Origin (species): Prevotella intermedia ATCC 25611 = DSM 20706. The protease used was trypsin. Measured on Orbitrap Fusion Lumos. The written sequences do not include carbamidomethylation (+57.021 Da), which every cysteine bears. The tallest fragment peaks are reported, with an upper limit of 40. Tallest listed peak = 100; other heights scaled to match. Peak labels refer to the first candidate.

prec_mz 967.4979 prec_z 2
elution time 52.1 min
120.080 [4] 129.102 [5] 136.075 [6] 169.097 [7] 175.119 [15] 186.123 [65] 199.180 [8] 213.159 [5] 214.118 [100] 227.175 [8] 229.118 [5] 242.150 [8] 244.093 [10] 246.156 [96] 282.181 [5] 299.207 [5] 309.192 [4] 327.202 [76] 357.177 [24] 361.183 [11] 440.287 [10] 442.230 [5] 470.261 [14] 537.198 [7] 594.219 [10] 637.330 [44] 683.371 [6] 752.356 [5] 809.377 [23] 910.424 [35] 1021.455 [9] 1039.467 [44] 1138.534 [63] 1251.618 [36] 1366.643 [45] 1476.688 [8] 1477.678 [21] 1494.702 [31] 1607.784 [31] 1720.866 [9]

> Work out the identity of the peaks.
136.075 → Y immonium
175.119 → y1
186.123 → a2
199.180 → internal IL-CO
213.159 → internal VI
214.118 → b2
227.175 → internal IL
229.118 → internal DI
242.150 → internal LQ
244.093 → internal QD
246.156 → y2
299.207 → a3
309.192 → b3-H2O
327.202 → b3
357.177 → internal LQD
361.183 → y3
440.287 → b4
470.261 → internal ILQD
637.330 → y5
683.371 → b6
752.356 → y6
809.377 → y7
910.424 → y8
1021.455 → y9-H2O
1039.467 → y9
1138.534 → y10
1251.618 → y11
1366.643 → y12
1476.688 → y13-H2O
1477.678 → y13-NH3
1494.702 → y13
1607.784 → y14
1720.866 → y15

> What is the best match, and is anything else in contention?
NVILQDIVETGDYIDAR (confidence 99%)